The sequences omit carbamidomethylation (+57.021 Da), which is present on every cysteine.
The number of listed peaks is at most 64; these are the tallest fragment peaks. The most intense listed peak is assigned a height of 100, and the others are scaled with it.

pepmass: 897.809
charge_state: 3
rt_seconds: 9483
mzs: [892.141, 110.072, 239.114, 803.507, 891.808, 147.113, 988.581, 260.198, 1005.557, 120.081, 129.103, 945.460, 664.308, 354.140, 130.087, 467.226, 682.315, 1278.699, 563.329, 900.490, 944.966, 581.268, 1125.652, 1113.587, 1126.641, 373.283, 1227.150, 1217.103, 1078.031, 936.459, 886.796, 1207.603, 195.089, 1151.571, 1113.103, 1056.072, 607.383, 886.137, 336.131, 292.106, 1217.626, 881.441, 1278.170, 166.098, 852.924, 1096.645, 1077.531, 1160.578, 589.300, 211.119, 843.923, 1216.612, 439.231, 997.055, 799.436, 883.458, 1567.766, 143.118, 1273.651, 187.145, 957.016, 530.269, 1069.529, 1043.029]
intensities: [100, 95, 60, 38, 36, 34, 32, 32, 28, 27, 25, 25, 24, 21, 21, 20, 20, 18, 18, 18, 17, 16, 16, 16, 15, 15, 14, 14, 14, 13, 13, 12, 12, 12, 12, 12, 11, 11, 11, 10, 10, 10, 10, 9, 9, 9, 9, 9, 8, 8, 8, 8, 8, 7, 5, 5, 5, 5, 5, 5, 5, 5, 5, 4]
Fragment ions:
147.113  y1
260.198  y2
373.283  y3
187.145  y3^2
607.383  y5
803.507  y7
988.581  y9
1125.652  y10
563.329  y10^2
799.436  y15^2
900.490  y17^2
957.016  y18^2
1005.557  y19^2
1056.072  y20^2
1113.103  y21^2
1227.150  y23^2
239.114  b2
354.140  b3
467.226  b4
581.268  b5
682.315  b6
944.966  b18^2
1043.029  b20^2
1216.612  b23^2
129.103  y1-18
130.087  y1-17
997.055  y19-17^2
336.131  b3-18
664.308  b6-18
1077.531  b10-17
589.300  b11-18^2
843.923  b16-17^2
936.459  b18-17^2
1078.031  b21-17^2
1151.571  b22-17^2
1207.603  b23-18^2
211.119  a2
439.231  a4
891.808  precursor-18^3
892.141  precursor-17^3
195.089  int HG
110.072  imm. H
120.081  imm. F
945.460  b18^2+i
1217.103  b23^2+i
Candidate peptides:
1. HTDINTPLTTTSGNLHGQPVSFLLK 99%
Chemical formula: C119H191N33O38; Source protein: Arginase-1 (ARG1, P05089); Organism: Homo sapiens; Residues the ladder does not order: H1-T2, T11-L15, G17-Q18, P19-V20, S21-F22

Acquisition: The sample was prepared from Homo sapiens. Experimental condition: method: Q Exactive, LC-MS/MS. Ion dissociation was performed by HCD.